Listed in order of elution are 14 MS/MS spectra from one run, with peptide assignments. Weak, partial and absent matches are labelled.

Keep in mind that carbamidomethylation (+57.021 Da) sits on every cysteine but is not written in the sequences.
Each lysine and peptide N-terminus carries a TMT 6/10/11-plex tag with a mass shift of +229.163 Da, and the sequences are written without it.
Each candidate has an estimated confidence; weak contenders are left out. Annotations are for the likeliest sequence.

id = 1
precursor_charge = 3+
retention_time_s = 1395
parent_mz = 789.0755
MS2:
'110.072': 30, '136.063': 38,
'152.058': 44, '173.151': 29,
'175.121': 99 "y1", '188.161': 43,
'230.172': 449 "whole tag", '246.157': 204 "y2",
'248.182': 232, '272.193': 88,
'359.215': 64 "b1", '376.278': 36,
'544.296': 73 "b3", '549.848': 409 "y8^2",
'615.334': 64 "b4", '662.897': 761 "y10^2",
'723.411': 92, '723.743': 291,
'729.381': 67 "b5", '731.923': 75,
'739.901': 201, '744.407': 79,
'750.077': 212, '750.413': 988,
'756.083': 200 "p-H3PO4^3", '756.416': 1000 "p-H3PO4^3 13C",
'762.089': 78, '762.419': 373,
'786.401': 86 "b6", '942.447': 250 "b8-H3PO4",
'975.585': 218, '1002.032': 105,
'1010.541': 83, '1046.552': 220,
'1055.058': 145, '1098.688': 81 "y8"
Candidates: {"EANANGSS(+79.97)PEPVKAVEAR via the M+1 peak": "medium, 70%", "EANANGS(+79.97)SPEPVKAVEAR via the M+1 peak": "very low, 25%"}
Taxon: Homo sapiens

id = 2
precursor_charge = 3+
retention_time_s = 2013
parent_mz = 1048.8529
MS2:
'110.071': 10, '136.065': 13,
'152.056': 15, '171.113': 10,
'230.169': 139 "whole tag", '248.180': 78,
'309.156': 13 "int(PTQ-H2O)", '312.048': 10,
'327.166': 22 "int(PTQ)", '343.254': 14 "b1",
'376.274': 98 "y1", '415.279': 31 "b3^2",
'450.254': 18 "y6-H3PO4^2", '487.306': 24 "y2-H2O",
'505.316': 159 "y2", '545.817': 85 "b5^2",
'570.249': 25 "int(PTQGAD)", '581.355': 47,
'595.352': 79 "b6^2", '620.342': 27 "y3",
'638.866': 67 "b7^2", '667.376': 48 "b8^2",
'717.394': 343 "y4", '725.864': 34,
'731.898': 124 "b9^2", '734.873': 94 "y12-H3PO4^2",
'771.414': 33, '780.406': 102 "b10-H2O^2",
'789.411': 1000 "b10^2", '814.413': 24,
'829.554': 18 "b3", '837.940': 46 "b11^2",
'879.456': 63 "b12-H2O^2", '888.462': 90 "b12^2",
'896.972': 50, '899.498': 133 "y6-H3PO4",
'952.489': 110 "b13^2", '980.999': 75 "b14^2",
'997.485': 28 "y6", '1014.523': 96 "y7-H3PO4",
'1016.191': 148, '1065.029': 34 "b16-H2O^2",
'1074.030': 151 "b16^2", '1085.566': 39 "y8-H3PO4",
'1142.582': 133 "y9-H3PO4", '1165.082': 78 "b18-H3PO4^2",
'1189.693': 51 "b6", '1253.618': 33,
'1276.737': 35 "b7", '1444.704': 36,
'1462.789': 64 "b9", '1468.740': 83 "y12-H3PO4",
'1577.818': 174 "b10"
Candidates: {"LKETCVSGEDPTQGADLS(+79.97)PDEK via the M+1 peak": "high, 99%"}
Formula: C121[13C]12H219N29[15N]3O50PS
Calculated monoisotopic mass: 3142.5350 Da
Matched intensity: 88%
Taxon: Homo sapiens
Order not fixed by the main ion series: K2-E3, T4-C5, A15-D16, L17-S18

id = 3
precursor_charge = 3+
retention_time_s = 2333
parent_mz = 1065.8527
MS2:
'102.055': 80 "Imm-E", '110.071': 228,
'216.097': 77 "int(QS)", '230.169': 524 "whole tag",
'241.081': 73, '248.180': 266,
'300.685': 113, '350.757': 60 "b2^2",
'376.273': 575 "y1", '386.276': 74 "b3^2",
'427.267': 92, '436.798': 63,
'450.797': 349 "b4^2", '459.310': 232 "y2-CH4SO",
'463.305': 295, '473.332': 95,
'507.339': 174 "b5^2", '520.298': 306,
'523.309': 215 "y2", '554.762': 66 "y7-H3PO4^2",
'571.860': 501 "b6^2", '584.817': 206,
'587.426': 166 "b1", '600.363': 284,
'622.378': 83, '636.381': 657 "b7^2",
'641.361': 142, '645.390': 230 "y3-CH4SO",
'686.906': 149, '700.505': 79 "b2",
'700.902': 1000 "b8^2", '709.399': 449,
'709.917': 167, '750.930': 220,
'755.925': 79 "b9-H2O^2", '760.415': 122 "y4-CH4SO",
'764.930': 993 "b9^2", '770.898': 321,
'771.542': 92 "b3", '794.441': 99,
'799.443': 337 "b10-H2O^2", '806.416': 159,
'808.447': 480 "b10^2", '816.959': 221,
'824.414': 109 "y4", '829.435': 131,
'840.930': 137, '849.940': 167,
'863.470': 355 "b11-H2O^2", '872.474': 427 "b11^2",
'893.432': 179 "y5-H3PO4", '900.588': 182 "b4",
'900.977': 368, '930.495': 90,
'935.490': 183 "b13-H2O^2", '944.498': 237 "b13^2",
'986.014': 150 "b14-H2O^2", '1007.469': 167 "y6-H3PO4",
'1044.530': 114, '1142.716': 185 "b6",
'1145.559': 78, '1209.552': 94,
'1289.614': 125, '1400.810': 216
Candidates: {"KIAELEEEQSQGSTTNS(+79.97)DWM(+15.99)K via the M+1 peak": "high, 98%"}
Formula: C124[13C]12H220N30[15N]3O50PS
Calculated monoisotopic mass: 3193.5459 Da
Matched intensity: 63%
Taxon: Homo sapiens
Order not fixed by the main ion series: G12-S13, T14-S17, D18-W19

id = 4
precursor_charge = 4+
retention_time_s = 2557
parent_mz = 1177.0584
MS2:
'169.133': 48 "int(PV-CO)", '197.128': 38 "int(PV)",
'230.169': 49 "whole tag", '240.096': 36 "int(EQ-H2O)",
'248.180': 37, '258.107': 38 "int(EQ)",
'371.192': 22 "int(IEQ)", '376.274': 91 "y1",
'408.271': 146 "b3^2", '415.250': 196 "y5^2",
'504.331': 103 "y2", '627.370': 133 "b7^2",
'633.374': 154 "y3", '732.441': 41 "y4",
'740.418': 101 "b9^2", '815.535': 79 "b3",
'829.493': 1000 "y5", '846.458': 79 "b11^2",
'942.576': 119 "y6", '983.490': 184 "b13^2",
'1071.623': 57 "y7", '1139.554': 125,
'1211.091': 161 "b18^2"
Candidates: {"LKN(+0.98)GFPHPEPDCNPSEAAS(+79.97)EESNSEIEQEIPVEQK via the M+1 peak": "fairly high, 90%"}
Formula: C190[13C]12H315N47[15N]3O74PS
Calculated monoisotopic mass: 4703.2195 Da
Matched intensity: 95%
Taxon: Homo sapiens
Order not fixed by the main ion series: L1-N3, G4-H7, P8-E9, P10-D11, C12-N13, P14-A18, S19-Q28

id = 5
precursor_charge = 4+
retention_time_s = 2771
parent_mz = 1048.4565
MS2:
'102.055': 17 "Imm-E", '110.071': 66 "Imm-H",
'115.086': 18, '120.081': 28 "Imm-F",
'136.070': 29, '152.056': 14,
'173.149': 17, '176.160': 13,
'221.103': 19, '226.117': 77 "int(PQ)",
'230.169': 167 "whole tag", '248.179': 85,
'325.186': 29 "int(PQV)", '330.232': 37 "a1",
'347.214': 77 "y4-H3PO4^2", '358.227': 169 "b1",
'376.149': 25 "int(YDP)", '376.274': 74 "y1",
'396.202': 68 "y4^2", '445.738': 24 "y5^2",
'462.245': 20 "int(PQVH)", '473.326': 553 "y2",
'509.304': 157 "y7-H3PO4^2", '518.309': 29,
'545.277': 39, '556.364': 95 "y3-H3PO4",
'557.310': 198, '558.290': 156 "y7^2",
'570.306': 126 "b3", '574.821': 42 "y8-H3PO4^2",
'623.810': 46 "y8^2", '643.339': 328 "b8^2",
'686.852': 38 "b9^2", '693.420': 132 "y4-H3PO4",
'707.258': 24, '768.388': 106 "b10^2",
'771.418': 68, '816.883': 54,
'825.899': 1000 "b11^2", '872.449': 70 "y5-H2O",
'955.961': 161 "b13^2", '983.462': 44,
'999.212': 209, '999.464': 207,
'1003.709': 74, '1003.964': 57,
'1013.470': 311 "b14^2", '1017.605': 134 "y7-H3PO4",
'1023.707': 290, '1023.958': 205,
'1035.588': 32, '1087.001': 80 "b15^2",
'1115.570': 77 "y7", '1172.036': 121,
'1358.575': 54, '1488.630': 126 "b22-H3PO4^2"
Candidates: {"QPDAKDGDSYDPYDFS(+79.97)DTEEEMPQVHT(+79.97)PK via the M+2 peak": "low, 60%", "QPDAKDGDSYDPYDFSDT(+79.97)EEEMPQVHT(+79.97)PK via the M+2 peak": "low, 40%"}
Taxon: Homo sapiens

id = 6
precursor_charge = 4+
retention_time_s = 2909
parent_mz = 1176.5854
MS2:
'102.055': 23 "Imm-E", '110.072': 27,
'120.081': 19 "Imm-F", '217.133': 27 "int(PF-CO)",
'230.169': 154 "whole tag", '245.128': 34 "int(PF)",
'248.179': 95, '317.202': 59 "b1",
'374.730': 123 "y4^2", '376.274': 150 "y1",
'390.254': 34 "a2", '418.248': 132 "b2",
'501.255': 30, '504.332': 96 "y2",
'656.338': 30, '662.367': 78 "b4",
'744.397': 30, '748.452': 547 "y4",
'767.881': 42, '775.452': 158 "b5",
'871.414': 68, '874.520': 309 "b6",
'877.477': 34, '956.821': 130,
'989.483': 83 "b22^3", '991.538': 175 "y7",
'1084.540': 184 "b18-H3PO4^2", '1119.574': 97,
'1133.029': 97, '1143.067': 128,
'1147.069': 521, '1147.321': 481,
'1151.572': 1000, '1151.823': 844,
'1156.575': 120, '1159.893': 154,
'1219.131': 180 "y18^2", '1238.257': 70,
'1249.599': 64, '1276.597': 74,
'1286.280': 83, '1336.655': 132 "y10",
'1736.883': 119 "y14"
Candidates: {"STPFIVPSS(+79.97)PTEQEGRQDKPMDTSVLSEEGGEPFQK via the M+1 peak": "medium, 70%", "STPFIVPS(+79.97)SPTEQEGRQDKPMDTSVLSEEGGEPFQK via the M+1 peak": "very low, 15%"}
Taxon: Homo sapiens

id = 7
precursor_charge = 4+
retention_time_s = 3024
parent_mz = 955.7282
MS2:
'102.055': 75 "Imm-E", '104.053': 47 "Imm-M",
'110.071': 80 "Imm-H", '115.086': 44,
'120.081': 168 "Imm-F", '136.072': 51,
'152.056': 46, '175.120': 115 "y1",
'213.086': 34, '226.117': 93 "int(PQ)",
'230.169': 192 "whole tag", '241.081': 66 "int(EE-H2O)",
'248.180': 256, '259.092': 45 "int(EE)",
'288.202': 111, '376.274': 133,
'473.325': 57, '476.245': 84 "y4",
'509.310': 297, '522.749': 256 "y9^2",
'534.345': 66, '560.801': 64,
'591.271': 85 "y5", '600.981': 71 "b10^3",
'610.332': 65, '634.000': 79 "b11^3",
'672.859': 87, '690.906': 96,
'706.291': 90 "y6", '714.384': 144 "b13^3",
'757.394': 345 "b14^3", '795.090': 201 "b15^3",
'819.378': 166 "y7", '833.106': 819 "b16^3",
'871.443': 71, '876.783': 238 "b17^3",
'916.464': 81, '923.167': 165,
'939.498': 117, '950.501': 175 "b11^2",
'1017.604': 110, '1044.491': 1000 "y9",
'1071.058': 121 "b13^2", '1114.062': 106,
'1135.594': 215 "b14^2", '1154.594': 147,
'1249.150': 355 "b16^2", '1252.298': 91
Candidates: {"RQEEFEHKEEVLQELNMFPQLDDEATR via the M+1 peak": "fairly high, 90%", "RQEEFEHKEEVLQELN(+0.98)MFPQLDDEATR": "very low, 5%"}
Formula: C160[13C]8H262N42[15N]2O55S
Calculated monoisotopic mass: 3817.8987 Da
Matched intensity: 70%
Taxon: Homo sapiens
Order not fixed by the main ion series: R1-E10, L12-Q13, P19-Q20, E24-T26

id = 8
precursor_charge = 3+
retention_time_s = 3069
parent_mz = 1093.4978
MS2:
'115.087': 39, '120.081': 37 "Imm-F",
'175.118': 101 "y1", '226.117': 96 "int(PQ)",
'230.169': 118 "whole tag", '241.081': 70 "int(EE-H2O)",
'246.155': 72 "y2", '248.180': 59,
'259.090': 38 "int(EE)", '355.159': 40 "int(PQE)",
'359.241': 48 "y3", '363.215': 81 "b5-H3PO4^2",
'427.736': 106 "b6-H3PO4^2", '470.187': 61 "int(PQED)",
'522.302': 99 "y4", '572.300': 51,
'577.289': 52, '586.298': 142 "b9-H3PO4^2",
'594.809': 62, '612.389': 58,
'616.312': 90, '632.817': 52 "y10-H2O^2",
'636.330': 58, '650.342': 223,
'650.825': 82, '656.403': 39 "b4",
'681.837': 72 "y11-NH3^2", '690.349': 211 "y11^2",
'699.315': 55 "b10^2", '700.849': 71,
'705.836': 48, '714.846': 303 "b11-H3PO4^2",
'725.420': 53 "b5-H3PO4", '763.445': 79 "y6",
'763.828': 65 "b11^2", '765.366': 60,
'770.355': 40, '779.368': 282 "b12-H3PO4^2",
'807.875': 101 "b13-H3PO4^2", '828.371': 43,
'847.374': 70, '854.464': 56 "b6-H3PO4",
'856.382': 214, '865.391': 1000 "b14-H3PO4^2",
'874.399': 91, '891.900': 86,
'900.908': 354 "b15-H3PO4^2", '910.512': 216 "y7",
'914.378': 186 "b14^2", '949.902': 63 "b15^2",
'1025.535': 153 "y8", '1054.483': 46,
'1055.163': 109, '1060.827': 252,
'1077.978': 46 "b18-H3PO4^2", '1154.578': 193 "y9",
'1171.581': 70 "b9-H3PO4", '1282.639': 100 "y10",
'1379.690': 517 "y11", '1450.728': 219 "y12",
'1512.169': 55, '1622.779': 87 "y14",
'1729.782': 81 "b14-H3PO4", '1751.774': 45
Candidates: {"QRAAS(+79.97)ESTEQEEGDAPQEDFIQYIAR via the M+1 peak": "high, 99%"}
Formula: C132[13C]4H211N37[15N]O54P
Calculated monoisotopic mass: 3276.4775 Da
Matched intensity: 74%
Taxon: Homo sapiens
Order not fixed by the main ion series: Q1-A4, S5-Q10, G13-D14, I21-Q22

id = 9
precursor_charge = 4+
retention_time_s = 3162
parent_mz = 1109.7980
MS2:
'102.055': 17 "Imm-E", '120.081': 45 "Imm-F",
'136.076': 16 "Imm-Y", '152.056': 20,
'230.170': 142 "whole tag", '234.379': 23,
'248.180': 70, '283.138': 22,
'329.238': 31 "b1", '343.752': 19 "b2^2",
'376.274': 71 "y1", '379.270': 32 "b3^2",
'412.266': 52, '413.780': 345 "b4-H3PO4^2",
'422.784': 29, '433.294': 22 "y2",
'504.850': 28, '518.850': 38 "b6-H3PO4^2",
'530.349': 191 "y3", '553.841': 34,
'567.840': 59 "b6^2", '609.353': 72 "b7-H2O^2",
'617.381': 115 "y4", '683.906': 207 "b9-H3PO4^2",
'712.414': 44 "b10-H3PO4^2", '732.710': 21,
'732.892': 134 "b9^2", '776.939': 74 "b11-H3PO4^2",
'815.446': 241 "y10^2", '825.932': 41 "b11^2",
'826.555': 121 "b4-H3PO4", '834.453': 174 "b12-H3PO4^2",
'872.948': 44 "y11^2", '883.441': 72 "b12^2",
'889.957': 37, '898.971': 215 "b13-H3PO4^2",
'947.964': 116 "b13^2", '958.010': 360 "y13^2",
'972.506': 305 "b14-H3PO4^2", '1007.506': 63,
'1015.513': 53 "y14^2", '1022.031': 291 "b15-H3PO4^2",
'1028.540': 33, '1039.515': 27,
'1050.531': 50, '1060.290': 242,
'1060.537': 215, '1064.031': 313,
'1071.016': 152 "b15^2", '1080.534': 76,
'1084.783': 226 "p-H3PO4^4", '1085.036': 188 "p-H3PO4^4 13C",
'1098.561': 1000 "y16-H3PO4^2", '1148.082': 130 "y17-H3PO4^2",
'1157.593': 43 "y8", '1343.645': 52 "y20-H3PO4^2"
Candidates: {"VKAS(+79.97)PITNDGEDEFVPS(+79.97)DGLDKDEYTFSPGK via the M+2 peak": "high, 98%"}
Formula: C179[13C]16H303N39[15N]4O69P2
Calculated monoisotopic mass: 4433.1416 Da
Matched intensity: 80%
Taxon: Homo sapiens
Order not fixed by the main ion series: S4-I6, T7-D9, G10-E11, F14-V15, P16-S17, G19-L20, K22-D23, E24-F27

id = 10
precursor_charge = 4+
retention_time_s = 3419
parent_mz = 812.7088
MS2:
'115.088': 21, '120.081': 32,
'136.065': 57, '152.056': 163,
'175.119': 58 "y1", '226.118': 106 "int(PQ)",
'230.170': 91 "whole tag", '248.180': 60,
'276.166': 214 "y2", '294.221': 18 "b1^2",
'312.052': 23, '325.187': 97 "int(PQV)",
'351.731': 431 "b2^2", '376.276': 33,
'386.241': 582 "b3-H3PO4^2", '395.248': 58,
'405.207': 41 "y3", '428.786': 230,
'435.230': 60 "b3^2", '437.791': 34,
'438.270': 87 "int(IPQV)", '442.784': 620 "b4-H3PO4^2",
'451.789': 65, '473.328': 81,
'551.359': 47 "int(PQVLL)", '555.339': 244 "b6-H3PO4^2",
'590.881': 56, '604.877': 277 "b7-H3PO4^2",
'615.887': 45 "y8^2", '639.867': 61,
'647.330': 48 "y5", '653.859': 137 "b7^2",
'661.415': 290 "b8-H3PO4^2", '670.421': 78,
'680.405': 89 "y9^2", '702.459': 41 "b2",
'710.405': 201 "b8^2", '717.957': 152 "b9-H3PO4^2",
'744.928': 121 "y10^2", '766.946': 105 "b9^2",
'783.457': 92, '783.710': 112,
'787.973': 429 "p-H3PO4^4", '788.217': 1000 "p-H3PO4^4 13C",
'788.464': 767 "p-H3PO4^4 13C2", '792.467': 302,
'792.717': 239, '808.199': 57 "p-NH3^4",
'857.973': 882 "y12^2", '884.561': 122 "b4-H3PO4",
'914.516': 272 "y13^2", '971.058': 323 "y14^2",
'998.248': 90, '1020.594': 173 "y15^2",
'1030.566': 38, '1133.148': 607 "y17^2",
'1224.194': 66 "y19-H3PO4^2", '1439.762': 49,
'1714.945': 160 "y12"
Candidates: {"KDS(+79.97)IPQVLLPEEEKLIIEETR via the M+1 peak": "high, 99%"}
Formula: C134[13C]12H248N30[15N]3O46P
Calculated monoisotopic mass: 3245.8132 Da
Matched intensity: 82%
Taxon: Homo sapiens
Order not fixed by the main ion series: P5-Q6, P10-E11, K14-I16, I17-E18

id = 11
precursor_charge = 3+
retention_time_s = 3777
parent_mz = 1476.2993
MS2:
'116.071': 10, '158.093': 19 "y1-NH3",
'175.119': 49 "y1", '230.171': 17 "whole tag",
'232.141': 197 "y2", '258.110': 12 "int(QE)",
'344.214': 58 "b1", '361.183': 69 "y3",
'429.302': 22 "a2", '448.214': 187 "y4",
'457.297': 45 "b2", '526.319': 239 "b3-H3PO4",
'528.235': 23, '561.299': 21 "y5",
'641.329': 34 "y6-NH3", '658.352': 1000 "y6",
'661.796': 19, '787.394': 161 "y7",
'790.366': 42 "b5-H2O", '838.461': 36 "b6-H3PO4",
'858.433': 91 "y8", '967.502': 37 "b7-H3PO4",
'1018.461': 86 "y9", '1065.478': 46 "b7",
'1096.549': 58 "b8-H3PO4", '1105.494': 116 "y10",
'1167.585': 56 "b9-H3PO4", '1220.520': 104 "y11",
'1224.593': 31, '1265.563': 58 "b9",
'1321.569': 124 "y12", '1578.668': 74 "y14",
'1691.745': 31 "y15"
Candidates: {"NLS(+79.97)PSQEEAGLEDGVSGEIS(+79.97)DTELEQTDSCAEPLSEGR via the M+2 peak": "low, 40%", "NLS(+79.97)PSQEEAGLEDGVS(+79.97)GEISDTELEQTDSCAEPLSEGR via the M+2 peak": "low, 40%", "NLS(+79.97)PSQEEAGLEDGVSGEISDT(+79.97)ELEQTDSCAEPLSEGR via the M+2 peak": "very low, 15%"}
Taxon: Homo sapiens

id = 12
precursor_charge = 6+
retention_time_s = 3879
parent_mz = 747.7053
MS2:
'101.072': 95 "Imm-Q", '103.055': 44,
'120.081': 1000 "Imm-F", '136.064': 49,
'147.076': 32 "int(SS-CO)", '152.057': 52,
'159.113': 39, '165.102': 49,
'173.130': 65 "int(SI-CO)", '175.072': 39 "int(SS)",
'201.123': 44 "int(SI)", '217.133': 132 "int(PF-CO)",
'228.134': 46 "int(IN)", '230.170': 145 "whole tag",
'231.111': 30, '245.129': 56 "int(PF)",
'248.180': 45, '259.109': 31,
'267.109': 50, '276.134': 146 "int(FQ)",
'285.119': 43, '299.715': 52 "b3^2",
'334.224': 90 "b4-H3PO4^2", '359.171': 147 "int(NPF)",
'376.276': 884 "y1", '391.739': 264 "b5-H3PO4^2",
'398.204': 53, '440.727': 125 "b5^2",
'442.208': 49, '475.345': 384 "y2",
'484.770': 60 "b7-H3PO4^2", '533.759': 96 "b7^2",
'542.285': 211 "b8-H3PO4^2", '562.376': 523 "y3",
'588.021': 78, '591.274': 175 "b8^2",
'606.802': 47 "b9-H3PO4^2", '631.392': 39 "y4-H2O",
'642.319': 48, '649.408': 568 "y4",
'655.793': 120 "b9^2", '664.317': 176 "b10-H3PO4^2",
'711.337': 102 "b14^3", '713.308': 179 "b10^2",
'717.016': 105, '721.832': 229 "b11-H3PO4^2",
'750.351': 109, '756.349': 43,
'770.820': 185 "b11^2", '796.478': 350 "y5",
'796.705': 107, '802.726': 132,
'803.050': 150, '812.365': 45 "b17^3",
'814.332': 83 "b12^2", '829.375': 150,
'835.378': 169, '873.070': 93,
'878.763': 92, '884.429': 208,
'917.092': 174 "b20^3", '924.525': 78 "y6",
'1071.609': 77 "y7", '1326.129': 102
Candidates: {"RIVS(+79.97)DGEDEDDSFKDTSSINPFNTSLFQFSSVK via the M+2 peak": "fairly high, 85%", "RIVS(+79.97)DGEDEDDSFKDTSSINPFN(+0.98)TSLFQFSSVK via the M+1 peak": "very low, 10%"}
Formula: C185[13C]12H304N44[15N]3O69P
Calculated monoisotopic mass: 4478.1775 Da
Matched intensity: 77%
Taxon: Homo sapiens
Order not fixed by the main ion series: R1-V3, S4-D5, G6-E7, F13-K14, D15-S17, S18-N20, P21-L26

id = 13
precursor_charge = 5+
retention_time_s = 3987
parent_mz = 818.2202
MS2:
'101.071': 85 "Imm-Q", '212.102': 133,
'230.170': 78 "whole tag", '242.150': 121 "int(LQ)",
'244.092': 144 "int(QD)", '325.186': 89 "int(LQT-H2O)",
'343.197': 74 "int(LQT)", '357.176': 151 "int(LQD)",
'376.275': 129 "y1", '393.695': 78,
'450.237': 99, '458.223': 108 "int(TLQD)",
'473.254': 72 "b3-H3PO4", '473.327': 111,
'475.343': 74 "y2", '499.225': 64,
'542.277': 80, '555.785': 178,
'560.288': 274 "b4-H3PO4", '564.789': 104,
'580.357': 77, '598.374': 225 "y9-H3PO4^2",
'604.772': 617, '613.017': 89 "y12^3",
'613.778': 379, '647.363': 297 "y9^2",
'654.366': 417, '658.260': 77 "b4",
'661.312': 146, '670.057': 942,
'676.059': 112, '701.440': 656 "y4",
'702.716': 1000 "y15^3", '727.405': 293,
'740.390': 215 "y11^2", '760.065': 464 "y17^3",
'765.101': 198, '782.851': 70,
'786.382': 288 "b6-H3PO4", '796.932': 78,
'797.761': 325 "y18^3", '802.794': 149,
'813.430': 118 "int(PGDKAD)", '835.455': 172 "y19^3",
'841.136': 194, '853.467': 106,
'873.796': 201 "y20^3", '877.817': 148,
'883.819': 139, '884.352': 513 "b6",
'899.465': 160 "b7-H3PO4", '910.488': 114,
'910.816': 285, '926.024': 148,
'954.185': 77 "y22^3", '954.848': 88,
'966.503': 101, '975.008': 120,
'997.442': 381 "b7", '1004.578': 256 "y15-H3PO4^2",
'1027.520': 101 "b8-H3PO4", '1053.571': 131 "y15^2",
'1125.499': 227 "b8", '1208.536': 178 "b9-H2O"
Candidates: {"S(+79.97)SSSPELQTLQDILGDPGDKADVGRLS(+79.97)PEVK via the M+1 peak": "low, 40%", "SSSS(+79.97)PELQTLQDILGDPGDKADVGRLS(+79.97)PEVK via the M+1 peak": "very low, 30%", "SSS(+79.97)SPELQTLQDILGDPGDKADVGRLS(+79.97)PEVK via the M+1 peak": "very low, 15%", "SS(+79.97)SSPELQTLQDILGDPGDKADVGRLS(+79.97)PEVK via the M+1 peak": "very low, 10%"}
Taxon: Homo sapiens

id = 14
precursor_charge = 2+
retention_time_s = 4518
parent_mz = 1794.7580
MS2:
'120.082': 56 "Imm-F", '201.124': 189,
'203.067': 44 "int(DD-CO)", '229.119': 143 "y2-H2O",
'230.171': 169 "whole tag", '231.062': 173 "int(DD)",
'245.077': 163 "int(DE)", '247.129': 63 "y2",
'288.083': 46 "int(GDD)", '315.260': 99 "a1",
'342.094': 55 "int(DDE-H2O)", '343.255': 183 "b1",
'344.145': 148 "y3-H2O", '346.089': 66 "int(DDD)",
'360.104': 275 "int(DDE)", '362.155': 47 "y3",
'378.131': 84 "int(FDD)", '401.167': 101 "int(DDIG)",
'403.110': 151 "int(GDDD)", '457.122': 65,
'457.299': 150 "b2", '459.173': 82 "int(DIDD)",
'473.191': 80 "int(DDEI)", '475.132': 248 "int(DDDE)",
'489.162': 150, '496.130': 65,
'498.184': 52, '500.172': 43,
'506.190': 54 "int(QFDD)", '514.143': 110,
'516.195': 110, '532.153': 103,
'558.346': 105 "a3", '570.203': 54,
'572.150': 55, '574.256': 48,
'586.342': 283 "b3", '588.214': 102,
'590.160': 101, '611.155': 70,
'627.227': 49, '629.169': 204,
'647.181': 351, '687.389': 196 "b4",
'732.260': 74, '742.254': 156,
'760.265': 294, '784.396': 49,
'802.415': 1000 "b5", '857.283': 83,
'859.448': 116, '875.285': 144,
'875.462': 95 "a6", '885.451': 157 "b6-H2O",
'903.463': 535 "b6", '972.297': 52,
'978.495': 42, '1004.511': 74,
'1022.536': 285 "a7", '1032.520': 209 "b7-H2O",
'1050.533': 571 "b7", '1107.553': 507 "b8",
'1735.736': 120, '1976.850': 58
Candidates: {"INETDTFGPGDDDEIQFDDIGDDDEDIDDI via the M+1 peak": "fairly high, 85%"}
Formula: C147[13C]4H220N33[15N]O67
Calculated monoisotopic mass: 3586.4958 Da
Matched intensity: 68%
Order not fixed by the main ion series: P9-I27, D29-I30

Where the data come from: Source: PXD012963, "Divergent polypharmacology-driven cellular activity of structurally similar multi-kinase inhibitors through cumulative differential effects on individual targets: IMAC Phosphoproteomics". Species sampled: Homo sapiens. The sample: strain: NCI-H1155; material: cells; health: lung cancer cell line; dose: 1 µM; time: 3 h; extract: IMAC phosphopeptide enrichment; tmt channels: DMSO vehicle, foretinib, cabozantinib (duplicates each). Peptides were produced with trypsin as the protease. Mass spectrometer: Q Exactive.